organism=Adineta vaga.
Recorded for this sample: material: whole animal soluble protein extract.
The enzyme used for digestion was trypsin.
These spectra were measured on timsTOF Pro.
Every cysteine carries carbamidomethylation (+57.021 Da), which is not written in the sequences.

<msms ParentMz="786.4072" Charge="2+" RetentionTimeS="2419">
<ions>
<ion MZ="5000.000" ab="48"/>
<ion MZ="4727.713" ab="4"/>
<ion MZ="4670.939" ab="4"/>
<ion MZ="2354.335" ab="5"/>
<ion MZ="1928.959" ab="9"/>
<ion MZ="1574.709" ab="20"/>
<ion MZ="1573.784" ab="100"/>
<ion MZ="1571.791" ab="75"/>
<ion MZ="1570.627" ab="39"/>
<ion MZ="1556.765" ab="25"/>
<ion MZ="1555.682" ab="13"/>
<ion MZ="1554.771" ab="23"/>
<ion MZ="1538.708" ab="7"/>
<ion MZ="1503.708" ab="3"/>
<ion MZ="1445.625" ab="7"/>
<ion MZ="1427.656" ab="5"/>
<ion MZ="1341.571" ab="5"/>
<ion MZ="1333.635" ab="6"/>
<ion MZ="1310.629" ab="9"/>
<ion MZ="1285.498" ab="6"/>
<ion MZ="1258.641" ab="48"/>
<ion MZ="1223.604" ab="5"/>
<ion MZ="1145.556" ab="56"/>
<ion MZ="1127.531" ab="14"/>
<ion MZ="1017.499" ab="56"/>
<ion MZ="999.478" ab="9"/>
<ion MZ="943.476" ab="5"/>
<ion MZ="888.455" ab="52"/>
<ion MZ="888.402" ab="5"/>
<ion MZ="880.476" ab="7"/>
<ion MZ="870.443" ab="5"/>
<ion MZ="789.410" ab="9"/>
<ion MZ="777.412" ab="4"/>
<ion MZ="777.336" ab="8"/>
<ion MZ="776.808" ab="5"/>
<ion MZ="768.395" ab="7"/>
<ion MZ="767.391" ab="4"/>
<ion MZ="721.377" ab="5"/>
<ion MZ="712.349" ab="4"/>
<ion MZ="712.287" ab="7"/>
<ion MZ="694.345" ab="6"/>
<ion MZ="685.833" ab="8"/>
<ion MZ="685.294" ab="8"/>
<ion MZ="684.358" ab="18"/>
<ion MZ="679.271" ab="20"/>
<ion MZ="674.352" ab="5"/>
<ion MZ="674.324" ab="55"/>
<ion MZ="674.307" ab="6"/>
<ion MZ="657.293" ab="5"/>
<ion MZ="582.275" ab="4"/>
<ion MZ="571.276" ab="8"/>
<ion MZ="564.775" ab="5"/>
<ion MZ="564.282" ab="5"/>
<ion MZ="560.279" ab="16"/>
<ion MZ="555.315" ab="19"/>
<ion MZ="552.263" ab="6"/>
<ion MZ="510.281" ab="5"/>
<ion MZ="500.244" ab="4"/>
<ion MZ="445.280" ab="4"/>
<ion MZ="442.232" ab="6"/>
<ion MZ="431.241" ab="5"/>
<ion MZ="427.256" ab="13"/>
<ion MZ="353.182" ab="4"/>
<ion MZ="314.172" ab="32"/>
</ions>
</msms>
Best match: AIELQETINEQQR, probability 0.80 or AIELQETLNEQQR, probability 0.15
The I/L forms fit the peaks equally well.
Assigned peaks under the best match: 431.241 [y3]; 560.279 [y4]; 674.324 [y5]; 888.455 [y7]; 1017.499 [y8]; 1145.556 [y9]; 1258.641 [y10]; 694.345 [y11²⁺]; 314.172 [b3]; 427.256 [b4]; 555.315 [b5]; 684.358 [b6]; 657.293 [y5-NH3]; 870.443 [y7-H2O]; 999.478 [y8-H2O]; 500.244 [y8-H2O²⁺]; 564.282 [y9-H2O²⁺]; 685.833 [y11-NH3²⁺]; 767.391 [b7-H2O]; 880.476 [b8-H2O]